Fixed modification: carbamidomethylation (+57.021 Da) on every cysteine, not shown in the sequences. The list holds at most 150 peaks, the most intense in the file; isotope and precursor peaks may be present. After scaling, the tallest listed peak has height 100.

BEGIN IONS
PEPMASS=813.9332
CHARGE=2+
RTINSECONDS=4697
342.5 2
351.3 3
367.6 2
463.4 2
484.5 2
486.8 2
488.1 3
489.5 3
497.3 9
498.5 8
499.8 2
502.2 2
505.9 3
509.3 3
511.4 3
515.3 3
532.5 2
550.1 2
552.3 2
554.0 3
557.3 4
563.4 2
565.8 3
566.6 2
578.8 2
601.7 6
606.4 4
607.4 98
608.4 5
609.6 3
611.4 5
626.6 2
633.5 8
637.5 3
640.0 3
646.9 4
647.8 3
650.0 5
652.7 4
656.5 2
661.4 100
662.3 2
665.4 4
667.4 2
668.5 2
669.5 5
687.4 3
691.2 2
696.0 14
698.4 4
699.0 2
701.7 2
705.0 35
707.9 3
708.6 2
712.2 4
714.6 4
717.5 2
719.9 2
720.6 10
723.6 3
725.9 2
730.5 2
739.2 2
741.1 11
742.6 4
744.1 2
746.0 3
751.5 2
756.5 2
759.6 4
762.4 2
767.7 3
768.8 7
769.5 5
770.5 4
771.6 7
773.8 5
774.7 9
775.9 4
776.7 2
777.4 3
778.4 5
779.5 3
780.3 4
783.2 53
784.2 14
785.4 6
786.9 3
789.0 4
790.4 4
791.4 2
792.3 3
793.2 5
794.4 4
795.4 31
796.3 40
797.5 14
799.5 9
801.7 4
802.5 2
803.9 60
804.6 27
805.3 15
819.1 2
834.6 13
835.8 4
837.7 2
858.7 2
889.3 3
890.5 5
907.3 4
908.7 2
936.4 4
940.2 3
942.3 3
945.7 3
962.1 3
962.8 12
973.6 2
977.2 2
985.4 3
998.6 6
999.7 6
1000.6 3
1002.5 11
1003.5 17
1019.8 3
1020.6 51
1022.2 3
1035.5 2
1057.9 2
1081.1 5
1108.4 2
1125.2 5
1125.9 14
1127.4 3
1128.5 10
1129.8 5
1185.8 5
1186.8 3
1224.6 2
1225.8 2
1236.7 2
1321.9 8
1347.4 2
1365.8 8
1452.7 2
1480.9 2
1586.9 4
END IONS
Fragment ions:
y5 607.4
y6 +I 720.6
y7 +N 834.6
y8 +Q 962.8
y9 +Y 1125.9
y11 +PV 1321.9
y11++ 661.4
y12++ +S 705.0
b6 665.4
b9 +QNI 1020.6
y8-NH3 945.7
y12-H2O++ 696.0
b8-NH3 890.5
b9-H2O 1002.5
b9-NH3 1003.5
a6 637.5
precursor-H2O++ 805.3
y5 M+1 608.4
y7 M+1 835.8
Proposed peptides:
1. AFSPVYQNIPLESR[Label:13C(6)] (prob. 0.99)
Modified residues: a heavy SILAC label on R14
Calculated mass: 1625.8509 Da
Precursor mass error: +0.6 ppm
Matched intensity: 39%
Bond coverage: 7 of 13
Observed mass: 1625.852 Da

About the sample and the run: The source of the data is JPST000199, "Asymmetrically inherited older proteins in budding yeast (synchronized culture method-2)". Organism(s): Saccharomyces cerevisiae. Sample conditions: run type: fraction series; material: mother cells; time: one synchronized cell cycle from virgin G1 cells; fraction: 12. Proteolysis: trypsin. MS instrument: LTQ Orbitrap. Expect fragment mass errors of up to 0.5 m/z.